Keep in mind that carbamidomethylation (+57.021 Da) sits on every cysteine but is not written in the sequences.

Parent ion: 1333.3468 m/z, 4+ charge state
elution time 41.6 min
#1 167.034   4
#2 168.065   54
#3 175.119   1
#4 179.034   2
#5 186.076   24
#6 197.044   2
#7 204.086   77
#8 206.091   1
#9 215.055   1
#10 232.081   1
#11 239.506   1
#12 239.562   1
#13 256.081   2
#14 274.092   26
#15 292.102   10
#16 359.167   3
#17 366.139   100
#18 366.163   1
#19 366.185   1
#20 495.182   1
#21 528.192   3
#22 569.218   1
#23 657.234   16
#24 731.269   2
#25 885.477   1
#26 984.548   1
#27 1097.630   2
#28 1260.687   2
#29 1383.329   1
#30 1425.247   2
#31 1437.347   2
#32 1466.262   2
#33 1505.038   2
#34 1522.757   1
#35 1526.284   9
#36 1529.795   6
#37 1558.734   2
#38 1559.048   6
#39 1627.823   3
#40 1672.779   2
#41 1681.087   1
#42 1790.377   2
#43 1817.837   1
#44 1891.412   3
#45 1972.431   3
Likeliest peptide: RSDSVILNVLYGPDAPTISPLN(HexNAc6Hex6NeuAc1)TSYR, probability 0.90
Mods: an N-glycan of composition HexNAc6Hex6NeuAc1 on N22 | Molecular formula: C221H357N41O109 | Precursor error: -1.3 ppm | Matched intensity: 87% | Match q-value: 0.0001
Labelled peaks: y1 175.119 | b3 359.167 | b8 885.477 | b9 984.548 | b10 1097.630 | b11 1260.687 | b14 1529.795 | ox HexNAc-2H2O 168.065 | ox HexNAc-H2O 186.076 | ox HexNAc 204.086 | ox NeuAc-H2O 274.092 | ox NeuAc 292.102 | ox HexHexNAc 366.139 | ox Hex2HexNAc 528.192 | ox HexHexNAcNeuAc 657.234 | Y1^2 1526.284 | Y2^2 1627.823

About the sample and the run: Protease used: trypsin. Spectra were acquired by HCD fragmentation.